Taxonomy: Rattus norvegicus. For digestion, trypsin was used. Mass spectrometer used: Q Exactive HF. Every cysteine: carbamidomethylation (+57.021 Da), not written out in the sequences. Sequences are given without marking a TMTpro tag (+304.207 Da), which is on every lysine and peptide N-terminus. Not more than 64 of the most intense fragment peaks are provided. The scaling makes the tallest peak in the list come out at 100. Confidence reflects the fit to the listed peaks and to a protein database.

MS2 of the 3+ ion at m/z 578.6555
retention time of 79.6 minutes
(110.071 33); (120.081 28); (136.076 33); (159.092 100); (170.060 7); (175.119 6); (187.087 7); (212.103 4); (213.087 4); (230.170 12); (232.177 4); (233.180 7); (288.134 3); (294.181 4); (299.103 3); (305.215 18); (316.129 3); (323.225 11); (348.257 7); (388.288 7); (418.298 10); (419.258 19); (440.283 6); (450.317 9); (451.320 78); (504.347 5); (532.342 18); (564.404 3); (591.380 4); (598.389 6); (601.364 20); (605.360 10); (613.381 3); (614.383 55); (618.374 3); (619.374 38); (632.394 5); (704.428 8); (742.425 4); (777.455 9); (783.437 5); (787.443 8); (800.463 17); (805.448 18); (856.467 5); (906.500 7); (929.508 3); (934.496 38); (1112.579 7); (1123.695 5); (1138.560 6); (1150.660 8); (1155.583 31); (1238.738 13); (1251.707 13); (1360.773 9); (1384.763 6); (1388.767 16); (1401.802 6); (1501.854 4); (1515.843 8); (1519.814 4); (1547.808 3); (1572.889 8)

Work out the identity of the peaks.
ion	m/z
y1 +K	451.320
y2 +Y	614.383
y3 +W	800.463
y4 +E	929.508
b1 +N	419.258
b2 +L	532.342
b3 +S	619.374
b4 +W	805.448
b5 +E	934.496
y3-NH3	783.437
b3-H2O	601.364
b4-H2O	787.443
a2	504.347
a3	591.380
a4	777.455
a5	906.500
int. WE-CO	288.134
int. WE	316.129
Imm-Y	136.076
Imm-W	159.092
cleaved tag	305.215

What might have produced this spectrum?
NLSWEWYK (0.99)

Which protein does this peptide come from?
Vacuolar protein sorting 13 homolog A (Vps13a, A0A8I5ZVN0), residues 1294 to 1301; the same sequence is also encoded elsewhere (other genes: 1).

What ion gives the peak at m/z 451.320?
Ion: y1. m/z: 451.320. Corresponds to the last residue (K), charge 1+.

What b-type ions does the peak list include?
b1, b2, b3, b4 and b5.